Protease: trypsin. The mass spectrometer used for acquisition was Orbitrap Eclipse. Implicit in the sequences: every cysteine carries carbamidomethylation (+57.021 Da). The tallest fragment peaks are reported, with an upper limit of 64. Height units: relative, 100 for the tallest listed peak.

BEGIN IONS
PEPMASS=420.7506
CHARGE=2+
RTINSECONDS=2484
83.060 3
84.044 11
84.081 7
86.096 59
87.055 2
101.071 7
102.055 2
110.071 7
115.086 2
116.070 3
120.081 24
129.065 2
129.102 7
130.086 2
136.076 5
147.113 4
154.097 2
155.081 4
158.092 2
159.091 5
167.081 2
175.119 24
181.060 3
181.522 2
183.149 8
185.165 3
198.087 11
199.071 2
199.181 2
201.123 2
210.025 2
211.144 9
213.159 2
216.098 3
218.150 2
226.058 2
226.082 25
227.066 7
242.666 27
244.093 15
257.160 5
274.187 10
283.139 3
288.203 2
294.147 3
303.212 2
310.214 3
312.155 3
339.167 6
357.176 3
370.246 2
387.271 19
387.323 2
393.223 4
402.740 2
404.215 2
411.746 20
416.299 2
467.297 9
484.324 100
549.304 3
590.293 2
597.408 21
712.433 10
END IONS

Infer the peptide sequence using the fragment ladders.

Since the precursor at m/z 420.7506 has charge 2+, its neutral mass is 839.487 Da.

Here is the y series, read from the C-terminus and starting from water plus a proton (19.018):
y1 175.119: +156.101 = R
y2 274.187: +99.068 = V
y3 387.271: +113.084 = L/I
y4 484.324: +97.053 = P
y5 597.408: +113.084 = L/I
y6 712.433: +115.025 = D
The gap from the last y ion to the whole peptide (MH+) is 128.06, which corresponds to Q

Reading from the N-terminal end, the b series starts at a proton (1.007):
b2 244.093: +243.086 = a mass that would fit D + Q, or E + N, or G + W
b3 357.176: +113.083 = L/I

So the match is QDIPLVR, and its mass works out to 839.487 Da. Caveat: nothing in these steps tells L from I.

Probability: 99%
Peaks accounted for:
y1: 175.12
y2: 274.19
y3: 387.27
y4: 484.32
y4++: 242.67
y5: 597.41
y6: 712.43
b2: 244.09
b3: 357.18
y1-NH3: 158.09
y2-NH3: 257.16
y3-NH3: 370.25
y4-NH3: 467.30
b2-H2O: 226.08
b2-NH3: 227.07
b3-H2O: 339.17
b5-H2O: 549.30
a1: 101.07
a2: 216.10
precursor-H2O++: 411.75
int(IP-CO): 183.15
int(LV-CO): 185.17
int(IP): 211.14
int(LV): 213.16
int(PLV): 310.21
immonium Q-NH3: 84.04
immonium L/I: 86.10